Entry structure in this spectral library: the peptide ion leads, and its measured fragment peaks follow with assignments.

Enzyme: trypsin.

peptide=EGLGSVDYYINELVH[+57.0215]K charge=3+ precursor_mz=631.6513
136.076 100 Imm-Y
141.066 10
143.118 25 internal GL-CO
145.061 13 internal GS
147.113 9 y1
159.113 20 internal SV-CO
167.093 36
169.061 27 b2-H2O
171.113 13 internal GL
187.072 31 b2
187.108 10 internal SV
213.098 9
215.103 10 internal VD
226.119 17
249.159 9
251.102 28 internal DY-CO
254.150 33
279.098 21 internal DY
282.145 35 b3-H2O
299.138 14
302.135 11 internal SVD
323.182 16 y2-H2O
339.167 18 b4-H2O
341.193 72 y2
357.177 9 b4
359.157 16 internal GSVD
378.167 11 internal VDY
408.189 21
440.263 21 y3
442.160 17 internal DYY
553.345 22 y4
622.279 8
682.388 20 y5
779.410 10 y6-NH3
796.431 74 y6
892.494 10 y7-NH3
909.516 59 y7
1072.578 45 y8
1235.649 11 y9
1350.674 18 y10
Estimated confidence: probable, 85%